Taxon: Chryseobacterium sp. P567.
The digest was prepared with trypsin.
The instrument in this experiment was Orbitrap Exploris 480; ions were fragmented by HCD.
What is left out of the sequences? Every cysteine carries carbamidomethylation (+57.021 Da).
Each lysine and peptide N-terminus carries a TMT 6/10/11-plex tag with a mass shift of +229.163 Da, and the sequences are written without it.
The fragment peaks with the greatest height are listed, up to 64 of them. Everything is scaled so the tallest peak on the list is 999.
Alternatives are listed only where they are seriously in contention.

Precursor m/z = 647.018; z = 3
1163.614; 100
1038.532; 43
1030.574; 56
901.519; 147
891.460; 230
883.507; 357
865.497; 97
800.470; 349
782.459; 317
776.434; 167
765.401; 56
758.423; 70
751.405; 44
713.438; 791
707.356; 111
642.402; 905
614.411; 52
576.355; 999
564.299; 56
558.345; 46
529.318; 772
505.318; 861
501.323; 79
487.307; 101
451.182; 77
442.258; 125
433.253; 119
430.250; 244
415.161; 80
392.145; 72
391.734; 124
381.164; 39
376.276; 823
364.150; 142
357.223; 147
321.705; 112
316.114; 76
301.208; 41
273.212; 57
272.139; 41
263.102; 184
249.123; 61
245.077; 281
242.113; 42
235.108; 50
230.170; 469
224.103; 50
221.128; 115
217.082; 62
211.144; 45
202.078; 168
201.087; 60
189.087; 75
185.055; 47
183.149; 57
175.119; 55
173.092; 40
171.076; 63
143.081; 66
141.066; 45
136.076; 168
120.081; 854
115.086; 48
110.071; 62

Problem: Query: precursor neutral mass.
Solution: In daltons, 1938.032, from (m/z − 1.00728) × 3.

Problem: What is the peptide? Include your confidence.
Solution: AEVIASTFDEAAEK
Confidence: near certain, 99%

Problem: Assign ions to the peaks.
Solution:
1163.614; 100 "b9+"
1038.532; 43 "y7+"
1030.574; 56 "b8-H2O+"
901.519; 147 "b7+"
891.460; 230 "y6+"
883.507; 357 "b7-H2O+"
865.497; 97 "unassigned"
800.470; 349 "b6+"
782.459; 317 "b6-H2O+"
776.434; 167 "y5+"
765.401; 56 "unassigned"
758.423; 70 "y5-H2O+"
751.405; 44 "unassigned"
713.438; 791 "b5+"
707.356; 111 "unassigned"
642.402; 905 "b4+"
614.411; 52 "a4+"
576.355; 999 "y3+"
564.299; 56 "unassigned"
558.345; 46 "y3-H2O+"
529.318; 772 "b3+"
505.318; 861 "y2+"
501.323; 79 "a3+"
487.307; 101 "y2-H2O+"
451.182; 77 "int STFD"
442.258; 125 "unassigned"
433.253; 119 "unassigned"
430.250; 244 "b2+"
415.161; 80 "unassigned"
392.145; 72 "int FDE"
391.734; 124 "unassigned"
381.164; 39 "unassigned"
376.276; 823 "y1+"
364.150; 142 "int TFD"
357.223; 147 "unassigned"
321.705; 112 "unassigned"
316.114; 76 "int DEA"
301.208; 41 "b1+"
273.212; 57 "a1+"
272.139; 41 "unassigned"
263.102; 184 "int FD"
249.123; 61 "int TF"
245.077; 281 "int DE"
242.113; 42 "unassigned"
235.108; 50 "int FD-CO"
230.170; 469 "tag ion"
224.103; 50 "unassigned"
221.128; 115 "int TF-CO"
217.082; 62 "int DE-CO"
211.144; 45 "unassigned"
202.078; 168 "unassigned"
201.087; 60 "int EA"
189.087; 75 "int ST"
185.055; 47 "unassigned"
183.149; 57 "unassigned"
175.119; 55 "unassigned"
173.092; 40 "int EA-CO"
171.076; 63 "int ST-H2O"
143.081; 66 "int AA"
141.066; 45 "unassigned"
136.076; 168 "unassigned"
120.081; 854 "immonium F"
115.086; 48 "int AA-CO"
110.071; 62 "unassigned"

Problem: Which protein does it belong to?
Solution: Transcription termination factor Rho (rho, A0AAD0YY88, Chryseobacterium indologenes), residues 413 to 426 (other genes whose proteins hold it: 1).